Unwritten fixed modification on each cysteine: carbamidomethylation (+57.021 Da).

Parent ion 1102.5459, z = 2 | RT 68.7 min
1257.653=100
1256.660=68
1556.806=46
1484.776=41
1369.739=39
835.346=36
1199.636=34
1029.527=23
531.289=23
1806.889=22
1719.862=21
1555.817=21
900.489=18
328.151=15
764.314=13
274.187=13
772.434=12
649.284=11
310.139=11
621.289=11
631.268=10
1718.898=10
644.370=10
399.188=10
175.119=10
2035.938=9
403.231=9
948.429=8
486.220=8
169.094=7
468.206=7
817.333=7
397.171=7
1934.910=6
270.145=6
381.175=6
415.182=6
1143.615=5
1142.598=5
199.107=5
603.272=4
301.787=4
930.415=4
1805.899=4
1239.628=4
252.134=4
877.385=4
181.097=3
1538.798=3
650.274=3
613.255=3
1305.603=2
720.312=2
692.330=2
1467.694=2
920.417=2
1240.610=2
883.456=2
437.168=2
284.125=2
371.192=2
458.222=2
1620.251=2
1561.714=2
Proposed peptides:
* APTESYADIGGLEQQIQEVR, secure
Chemical formula: C94H150N26O35 | Matched intensity: 79% | Bond coverage: 18 of 19 | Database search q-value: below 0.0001 | Source protein: 26S proteasome regulatory subunit 4 homolog (SMACR_03926, A0A8S8ZW13) | Residues: 198-217 | Species: Sordaria macrospora | Observed mass: 2203.077 Da
Fragment assignments:
- 175.119: y1
- 274.187: y2
- 403.231: y3
- 531.289: y4
- 644.370: y5
- 772.434: y6
- 900.489: y7
- 1029.527: y8
- 1142.598: y9
- 1199.636: y10
- 1256.660: y11
- 1369.739: y12
- 1484.776: y13
- 1555.817: y14
- 1718.898: y15
- 1805.899: y16
- 169.094: b2
- 270.145: b3
- 399.188: b4
- 486.220: b5
- 649.284: b6
- 720.312: b7
- 835.346: b8
- 948.429: b9
- 883.456: y7-NH3
- 1239.628: y11-NH3
- 1538.798: y14-NH3
- 252.134: b3-H2O
- 381.175: b4-H2O
- 468.206: b5-H2O
- 631.268: b6-H2O
- 817.333: b8-H2O
- 930.415: b9-H2O
- 371.192: a4
- 458.222: a5
- 621.289: a6
- 181.097: internal PT-H2O
- 199.107: internal PT
- 310.139: internal PTE-H2O
- 328.151: internal PTE
- 415.182: internal PTES
- 437.168: internal SYAD
- 1257.653: y11 isotope

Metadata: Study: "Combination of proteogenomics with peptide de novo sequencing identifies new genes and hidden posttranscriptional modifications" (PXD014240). The sample was sourced from Sordaria macrospora. The sample: strain: R19027 (wild type); genotype: wild type; genome: PRJNA391581; material: mycelium; time: 7 days; medium: BMM liquid medium; method: trypsin digestion, pH 8. The digesting enzyme was trypsin.